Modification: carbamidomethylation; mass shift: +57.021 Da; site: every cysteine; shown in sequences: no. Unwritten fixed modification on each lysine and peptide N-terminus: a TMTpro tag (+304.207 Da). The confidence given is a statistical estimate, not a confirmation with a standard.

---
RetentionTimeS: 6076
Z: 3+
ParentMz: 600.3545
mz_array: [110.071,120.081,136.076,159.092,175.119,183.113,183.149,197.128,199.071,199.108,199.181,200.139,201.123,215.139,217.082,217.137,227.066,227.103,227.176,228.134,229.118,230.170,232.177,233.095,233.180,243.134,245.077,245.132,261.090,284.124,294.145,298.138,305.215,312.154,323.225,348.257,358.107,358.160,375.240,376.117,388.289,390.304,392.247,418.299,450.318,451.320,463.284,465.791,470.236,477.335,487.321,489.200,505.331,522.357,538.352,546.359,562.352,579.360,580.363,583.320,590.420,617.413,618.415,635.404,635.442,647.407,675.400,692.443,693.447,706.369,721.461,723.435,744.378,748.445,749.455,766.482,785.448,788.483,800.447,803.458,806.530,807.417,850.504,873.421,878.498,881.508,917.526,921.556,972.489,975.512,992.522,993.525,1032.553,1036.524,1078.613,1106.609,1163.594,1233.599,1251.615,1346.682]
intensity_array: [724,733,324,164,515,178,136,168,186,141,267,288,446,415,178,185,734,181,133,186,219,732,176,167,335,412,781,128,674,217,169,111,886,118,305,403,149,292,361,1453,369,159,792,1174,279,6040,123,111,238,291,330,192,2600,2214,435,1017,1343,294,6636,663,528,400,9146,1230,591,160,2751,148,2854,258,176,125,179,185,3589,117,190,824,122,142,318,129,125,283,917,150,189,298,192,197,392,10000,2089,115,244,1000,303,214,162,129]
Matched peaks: y(1) (451.320); y(2) (580.363); y(3) (693.447); y(4) (806.530); y(5) (921.556); b(1) (392.247); b(2) (505.331); b(3) (618.415); b(4) (749.455); b(5) (878.498); b(6) (993.525); b(7) (1106.609); y(2)-H2O (562.352); b(2)-H2O (487.321); b(6)-H2O (975.512); a(2) (477.335); a(3) (590.420); a(4) (721.461); a(5) (850.504); a(7) (1078.613); internal LL-CO (199.181); internal DL-CO (201.123); internal LE-CO (215.139); internal ED-CO (217.082); internal LM-CO (217.137); internal ED-H2O (227.066); internal LL (227.176); internal DL (229.118); internal ME-CO (233.095); internal LE (243.134); internal ED (245.077); internal LM (245.132); internal ME (261.090); internal MED-H2O (358.107); internal EDL (358.160); internal MED (376.117); internal LMED (489.200); intact tag (305.215)
Peptide: SLLMEDLLEK - firm, 99%
Modifications: only the fixed ones | Chemical formula: C68[13C]14H141N13[15N]4O24S | Theoretical neutral mass: 1798.0407 Da | Matched intensity: 68% | Cleavages seen: 9 of 9 | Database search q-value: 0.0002 | Precursor neutral mass: 1798.042 Da | Order not shown by the fragments: none

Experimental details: The sample was obtained from Rattus norvegicus. Sample conditions: material: hippocampus; time: young adult (8 weeks old at start); tmt mix: ethanol gavage and water gavage rats; fraction: 6. Digestion: trypsin. MS instrument: Q Exactive HF.